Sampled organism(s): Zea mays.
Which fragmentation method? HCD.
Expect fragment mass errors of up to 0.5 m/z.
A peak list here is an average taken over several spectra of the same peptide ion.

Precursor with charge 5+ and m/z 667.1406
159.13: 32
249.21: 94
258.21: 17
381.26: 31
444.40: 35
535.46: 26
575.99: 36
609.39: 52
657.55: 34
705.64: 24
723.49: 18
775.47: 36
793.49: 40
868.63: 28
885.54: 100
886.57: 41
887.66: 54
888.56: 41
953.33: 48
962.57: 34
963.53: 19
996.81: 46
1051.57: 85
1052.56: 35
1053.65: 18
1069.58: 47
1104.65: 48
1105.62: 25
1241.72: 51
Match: YLLDHGADPSVATSLGATALHHAAGIGNTELMK (0.60); or something else (0.40)
Fragment ions:
mz,ion
885.54,b18++ or b8
249.21,a2
1051.57,b10-H2O
1241.72,y12
953.33,y19++
1104.65,y11
1069.58,b10
996.81,y20++
775.47,y7-NH3
1052.56,b10-H2O isotope
962.57,y9
535.46,b10++
1105.62,y11 isotope
705.64,b14-H2O++
963.53,y9 isotope